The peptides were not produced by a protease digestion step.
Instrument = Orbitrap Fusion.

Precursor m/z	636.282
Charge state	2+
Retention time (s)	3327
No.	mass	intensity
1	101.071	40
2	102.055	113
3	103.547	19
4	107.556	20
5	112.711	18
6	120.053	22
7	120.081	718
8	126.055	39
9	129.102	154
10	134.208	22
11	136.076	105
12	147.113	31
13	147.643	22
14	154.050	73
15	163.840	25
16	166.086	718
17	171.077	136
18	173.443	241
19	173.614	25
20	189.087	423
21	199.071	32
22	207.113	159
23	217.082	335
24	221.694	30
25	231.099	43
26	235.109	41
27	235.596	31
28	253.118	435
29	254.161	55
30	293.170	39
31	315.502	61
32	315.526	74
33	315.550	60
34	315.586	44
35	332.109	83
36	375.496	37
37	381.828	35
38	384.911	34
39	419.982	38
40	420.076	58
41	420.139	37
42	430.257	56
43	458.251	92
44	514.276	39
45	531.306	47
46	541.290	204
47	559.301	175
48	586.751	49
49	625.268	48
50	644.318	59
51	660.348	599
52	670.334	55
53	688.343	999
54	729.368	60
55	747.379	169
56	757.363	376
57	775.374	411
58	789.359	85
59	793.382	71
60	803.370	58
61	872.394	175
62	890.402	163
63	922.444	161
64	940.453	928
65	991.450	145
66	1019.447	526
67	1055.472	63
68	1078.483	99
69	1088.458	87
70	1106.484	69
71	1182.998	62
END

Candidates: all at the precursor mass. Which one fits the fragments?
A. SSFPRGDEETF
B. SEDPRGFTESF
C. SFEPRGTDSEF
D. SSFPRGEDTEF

SEDPRGFTESF, choice B. Ion matches (b and y): 2 for A, 10 for B, 5 for C and 2 for D.

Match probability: 0.99
Peak identities:
m/z 102.055: Imm-E
m/z 120.081: Imm-F
m/z 166.086: y(1)
m/z 189.087: a(2)
m/z 199.071: b(2)-H2O
m/z 217.082: b(2)
m/z 231.099: TE internal
m/z 235.109: y(2)-H2O
m/z 253.118: y(2)
m/z 254.161: PR internal
m/z 332.109: b(3)
m/z 458.251: PRGF internal
m/z 559.301: PRGFT internal
m/z 688.343: PRGFTE internal
m/z 789.359: b(7)
m/z 872.394: b(8)-H2O
m/z 890.402: b(8)
m/z 922.444: y(8)-H2O
m/z 940.453: y(8)
m/z 991.450: a(9)
m/z 1019.447: b(9)
m/z 1055.472: y(9)
m/z 1078.483: a(10)
m/z 1088.458: b(10)-H2O
m/z 1106.484: b(10)